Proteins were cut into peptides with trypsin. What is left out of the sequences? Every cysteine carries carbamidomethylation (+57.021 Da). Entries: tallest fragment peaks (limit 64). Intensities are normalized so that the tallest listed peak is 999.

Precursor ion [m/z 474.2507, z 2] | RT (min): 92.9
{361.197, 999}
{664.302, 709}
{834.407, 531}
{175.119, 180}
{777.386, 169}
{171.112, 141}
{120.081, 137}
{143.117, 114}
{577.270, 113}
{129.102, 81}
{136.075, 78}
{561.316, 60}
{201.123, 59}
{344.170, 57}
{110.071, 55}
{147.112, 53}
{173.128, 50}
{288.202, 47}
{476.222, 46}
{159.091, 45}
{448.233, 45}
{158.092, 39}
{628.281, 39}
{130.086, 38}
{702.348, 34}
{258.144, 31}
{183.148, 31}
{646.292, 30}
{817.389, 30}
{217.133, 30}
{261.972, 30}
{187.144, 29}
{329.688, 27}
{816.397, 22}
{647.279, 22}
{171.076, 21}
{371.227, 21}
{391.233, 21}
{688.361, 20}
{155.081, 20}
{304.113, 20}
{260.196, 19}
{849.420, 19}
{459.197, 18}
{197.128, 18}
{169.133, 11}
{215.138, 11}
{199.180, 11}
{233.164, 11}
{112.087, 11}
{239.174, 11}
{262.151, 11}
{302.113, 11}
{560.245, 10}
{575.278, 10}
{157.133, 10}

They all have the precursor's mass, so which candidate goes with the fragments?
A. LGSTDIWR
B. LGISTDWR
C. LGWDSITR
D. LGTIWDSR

B

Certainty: almost certain
Peaks accounted for:
ion	m/z
y2	361.197
y5	664.302
y7	834.407
y1	175.119
y6	777.386
b2	171.112
a2	143.117
y4	577.270
internal-IS	201.123
y2-17	344.170
internal-IS-28	173.128
y3	476.222
imm. W	159.091
y1-17	158.092
internal-GIS	258.144
y5-18	646.292
y7-18	816.397
y5-17	647.279
b4	371.227
internal-STD	304.113
y3-17	459.197
imm. R-17	112.087
internal-DW	302.113
y4-17	560.245